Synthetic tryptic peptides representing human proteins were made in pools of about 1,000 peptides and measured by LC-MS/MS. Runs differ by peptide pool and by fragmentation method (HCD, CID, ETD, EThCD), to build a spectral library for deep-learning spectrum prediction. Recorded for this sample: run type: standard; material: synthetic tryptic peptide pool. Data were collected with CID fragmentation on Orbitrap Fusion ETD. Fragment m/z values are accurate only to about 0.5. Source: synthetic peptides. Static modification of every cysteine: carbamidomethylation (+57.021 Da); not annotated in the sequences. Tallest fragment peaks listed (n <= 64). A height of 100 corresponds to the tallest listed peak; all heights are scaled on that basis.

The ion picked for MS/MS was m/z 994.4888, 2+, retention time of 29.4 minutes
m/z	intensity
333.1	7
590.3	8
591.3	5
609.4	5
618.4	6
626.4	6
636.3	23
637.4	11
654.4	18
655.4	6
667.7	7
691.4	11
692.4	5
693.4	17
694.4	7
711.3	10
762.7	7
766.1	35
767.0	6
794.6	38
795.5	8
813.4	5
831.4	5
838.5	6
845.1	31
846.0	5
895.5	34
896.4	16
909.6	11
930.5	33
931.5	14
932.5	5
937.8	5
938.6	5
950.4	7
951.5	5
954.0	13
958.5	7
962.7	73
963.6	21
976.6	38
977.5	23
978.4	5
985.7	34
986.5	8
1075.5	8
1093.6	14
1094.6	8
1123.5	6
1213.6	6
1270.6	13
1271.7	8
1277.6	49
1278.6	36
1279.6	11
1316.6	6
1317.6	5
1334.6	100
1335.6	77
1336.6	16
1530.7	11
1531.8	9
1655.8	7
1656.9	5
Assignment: GETGPVLGPGEVGM[Oxidation]TGSIGEK
Match probability: 75%
Neutral mass: 1986.963 Da
Peaks accounted for:
333.1,y3
590.3,y6
626.4,a7
636.3,b7-18
637.4,b7-18 M+1
654.4,b7
655.4,b7 M+1
667.7,y14^2+
691.4,y7
692.4,y7 M+1
693.4,b8-18
711.3,b8
838.5,y8
895.5,y9
896.4,y9 M+1
985.7,prec-18^2+
1075.5,b12-18
1093.6,b12
1094.6,b12 M+1
1123.5,y11
1277.6,y13
1278.6,y13 M+1
1316.6,y14-18
1334.6,y14
1335.6,y14 M+1
1655.8,b18
1656.9,b18 M+1